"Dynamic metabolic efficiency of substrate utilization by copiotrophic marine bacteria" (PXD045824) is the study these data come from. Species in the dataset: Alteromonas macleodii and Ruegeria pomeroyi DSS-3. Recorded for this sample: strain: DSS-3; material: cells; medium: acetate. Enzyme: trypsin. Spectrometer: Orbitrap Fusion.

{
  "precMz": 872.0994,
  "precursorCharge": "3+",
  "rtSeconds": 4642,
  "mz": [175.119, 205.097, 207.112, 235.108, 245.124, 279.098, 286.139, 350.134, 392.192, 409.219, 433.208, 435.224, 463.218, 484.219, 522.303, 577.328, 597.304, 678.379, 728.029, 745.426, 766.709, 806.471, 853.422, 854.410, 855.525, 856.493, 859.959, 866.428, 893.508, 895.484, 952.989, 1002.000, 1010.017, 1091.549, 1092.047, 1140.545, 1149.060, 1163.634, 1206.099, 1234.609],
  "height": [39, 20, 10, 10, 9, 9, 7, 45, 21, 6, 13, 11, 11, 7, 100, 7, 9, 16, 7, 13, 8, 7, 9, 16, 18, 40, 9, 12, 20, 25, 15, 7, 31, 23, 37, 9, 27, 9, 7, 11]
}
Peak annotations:
175.119	y1 +R
577.328	y5
678.379	y6 +T
806.471	y7 +K
893.508	y8 +S
1163.634	y11 +NGV
745.426	y14 2+ +RAV
859.959	y16 2+ +ND
895.484	y17 2+ +A
952.989	y18 2+ +D
1010.017	y19 2+ +N
1091.549	y20 2+ +Y
1149.060	y21 2+ +D
205.097	b2 +FG
433.208	b4 +LD
245.124	y2-NH3
1140.545	y21-NH3 2+
866.428	prec-NH3 3+
279.098	int DY
286.139	int GLD
1092.047	y20 2+ isotope
Assignment: FGLDYNDANDRAVNGVSKTTITSR, probability 99%
Mods: none; Chemical formula: C110H176N34O40; Error: -0.7 ppm; Share of listed intensity explained: 50%; Backbone bonds with an ion: 14 of 23; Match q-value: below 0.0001; From protein: Outer membrane porin (SPO3430, Q5LMY2); Stretches of unproven order: F1-G2, N9-D10, R11-V13, N14-V16, T20-S23